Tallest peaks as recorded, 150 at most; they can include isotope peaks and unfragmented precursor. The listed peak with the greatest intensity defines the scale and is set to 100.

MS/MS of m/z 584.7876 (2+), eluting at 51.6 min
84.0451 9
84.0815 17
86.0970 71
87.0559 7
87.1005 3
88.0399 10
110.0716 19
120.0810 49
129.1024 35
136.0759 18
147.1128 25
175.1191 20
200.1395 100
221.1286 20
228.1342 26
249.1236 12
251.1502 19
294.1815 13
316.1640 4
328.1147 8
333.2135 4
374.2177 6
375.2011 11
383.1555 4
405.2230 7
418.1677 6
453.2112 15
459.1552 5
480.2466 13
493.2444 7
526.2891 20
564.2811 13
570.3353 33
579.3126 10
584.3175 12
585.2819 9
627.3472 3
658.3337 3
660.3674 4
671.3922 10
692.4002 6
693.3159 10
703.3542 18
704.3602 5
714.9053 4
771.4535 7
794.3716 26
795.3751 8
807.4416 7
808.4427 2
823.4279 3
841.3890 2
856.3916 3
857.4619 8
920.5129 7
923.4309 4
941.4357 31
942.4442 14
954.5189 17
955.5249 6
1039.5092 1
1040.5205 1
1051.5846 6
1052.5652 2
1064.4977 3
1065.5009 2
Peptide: NLFTEAGCSVK
Estimated confidence: secure, 99%
Molecular formula: C50H81N13O17S; Precursor error: +1.1 ppm; Share of listed intensity explained: 56%; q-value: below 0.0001
Explained peaks: 200.1395 (a2), 86.0970 (imm. L/I), 120.0810 (imm. F), 129.1024 (y1-H2O), 941.4357 (y9), 228.1342 (b2), 794.3716 (y8), 147.1128 (y1), 221.1286 (int. FT-CO), 84.0815 (imm. K-NH3), 942.4442 (y9 isotope), 564.2811 (y6), 249.1236 (int. FT), 375.2011 (b3), 84.0451 (imm. E-H2O), 795.3751 (y8 isotope), 493.2444 (y5), 87.0559 (a1), 333.2135 (y3), 923.4309 (y9-H2O), 87.1005 (imm. L/I isotope)
Probable second peptide in the scan: QSEMLVGEFK (2+), giving 294.1815 (y2), 480.2466 (y4), 579.3126 (y5), 692.4002 (y6), 1039.5092 (y9)

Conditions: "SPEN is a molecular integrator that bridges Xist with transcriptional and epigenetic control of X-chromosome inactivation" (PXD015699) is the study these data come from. This sample is of Mus musculus origin. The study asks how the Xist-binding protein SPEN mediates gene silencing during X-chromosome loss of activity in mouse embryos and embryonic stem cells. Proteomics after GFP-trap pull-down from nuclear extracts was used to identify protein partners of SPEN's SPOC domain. Conditions of this sample: material: nuclear extract; extract: GFP-trap immunoprecipitate. Proteins were subjected to digestion with trypsin. MS2 spectra: HCD, acquired on Q Exactive HF-X.